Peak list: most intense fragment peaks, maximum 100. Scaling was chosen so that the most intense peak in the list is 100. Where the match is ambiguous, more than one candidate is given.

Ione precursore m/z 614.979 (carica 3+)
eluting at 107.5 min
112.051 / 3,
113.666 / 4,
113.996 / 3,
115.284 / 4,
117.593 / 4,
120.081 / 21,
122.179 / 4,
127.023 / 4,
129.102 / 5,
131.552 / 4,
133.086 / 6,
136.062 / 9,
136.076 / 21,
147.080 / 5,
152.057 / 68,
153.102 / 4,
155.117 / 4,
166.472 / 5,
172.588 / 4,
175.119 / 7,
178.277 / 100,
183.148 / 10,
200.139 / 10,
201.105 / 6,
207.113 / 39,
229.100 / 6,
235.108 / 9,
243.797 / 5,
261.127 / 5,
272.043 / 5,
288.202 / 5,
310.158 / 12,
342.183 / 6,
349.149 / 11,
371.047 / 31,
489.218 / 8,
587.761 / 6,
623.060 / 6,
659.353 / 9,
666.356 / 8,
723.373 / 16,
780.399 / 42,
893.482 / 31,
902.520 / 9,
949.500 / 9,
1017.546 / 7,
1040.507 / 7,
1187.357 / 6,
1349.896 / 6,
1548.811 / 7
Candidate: SFNLPMLM(ox)LGGGGYTIR
Certainty: 85%
Other contenders: SFNLPM(ox)LMLGGGGYTIR, 10%
The doubt is over which residue is modified.
Chemical formula: C82H131N21O23S2; Theoretical neutral mass: 1841.9168 Da; Cleavages seen: 9 of 16; Residues whose order the peaks leave open: S1-F2, L4-L7, G12-T15
Peak assignments under the best match: 175.119 y1, 288.202 y2, 666.356 y6, 723.373 y7, 780.399 y8, 893.482 y9, 1040.507 y10, 235.108 b2, 349.149 b3, 207.113 a2, 342.183 LPM internal, 489.218 PMLM(ox) internal, 120.081 imm(F), 136.076 imm(Y)

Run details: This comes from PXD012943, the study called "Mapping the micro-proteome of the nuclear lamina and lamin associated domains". The sample material stems from Mus musculus. Proximity labelling (BioID with BioSITe peptide enrichment) in mouse fibroblasts maps proteins at the nuclear lamina and lamin-associated domains (LADs). Cells expressing BirA-m6A-tracer with DD-Dam-LMNB1 were grown with or without shield-1 ligand, and compared with LAP2β-BioID and BirA-m6A-tracer-only controls. The proteins underwent trypsin digestion. Instrument: LTQ Orbitrap; fragmentation: HCD.